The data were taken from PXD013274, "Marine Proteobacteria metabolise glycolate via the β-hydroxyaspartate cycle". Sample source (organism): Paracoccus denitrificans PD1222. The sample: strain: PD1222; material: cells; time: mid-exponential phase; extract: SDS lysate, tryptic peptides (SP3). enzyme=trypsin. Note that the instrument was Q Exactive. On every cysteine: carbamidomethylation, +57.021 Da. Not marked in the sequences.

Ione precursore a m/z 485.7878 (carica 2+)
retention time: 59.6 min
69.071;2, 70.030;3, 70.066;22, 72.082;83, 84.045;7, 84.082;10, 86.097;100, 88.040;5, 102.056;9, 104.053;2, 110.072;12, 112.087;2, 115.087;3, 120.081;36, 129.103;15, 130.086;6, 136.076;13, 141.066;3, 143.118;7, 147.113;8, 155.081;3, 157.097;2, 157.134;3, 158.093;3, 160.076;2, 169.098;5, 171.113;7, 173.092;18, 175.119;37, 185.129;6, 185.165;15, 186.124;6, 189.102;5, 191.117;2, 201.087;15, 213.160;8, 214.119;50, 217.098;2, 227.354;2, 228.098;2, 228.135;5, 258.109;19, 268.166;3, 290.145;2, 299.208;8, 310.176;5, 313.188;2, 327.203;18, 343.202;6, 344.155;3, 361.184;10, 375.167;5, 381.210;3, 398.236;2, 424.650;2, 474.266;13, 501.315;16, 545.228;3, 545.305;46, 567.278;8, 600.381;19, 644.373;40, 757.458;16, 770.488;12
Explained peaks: 175.119 (y1); 290.145 (y2); 361.184 (y3); 474.266 (y4); 545.305 (y5); 644.373 (y6); 757.458 (y7); 214.119 (b3); 327.203 (b4); 158.093 (y1-NH3); 344.155 (y3-NH3); 186.124 (a3); 299.208 (a4); 129.103 (int GV-CO); 143.118 (int VA-CO); 157.097 (int GV); 157.134 (int AL-CO); 171.113 (int VA); 185.129 (int AL); 185.165 (int VL-CO); 213.160 (int VL); 72.082 (immonium V); 86.097 (immonium L/I); 88.040 (immonium D); 112.087 (immonium R-NH3)
Best match: GGVLVALADR (prob. 0.99)
Formula: C42H75N13O13; Calculated mass: 969.5607 Da; Matched intensity: 63%; Backbone bonds with an ion: 7 of 9; Taxon: Paracoccus denitrificans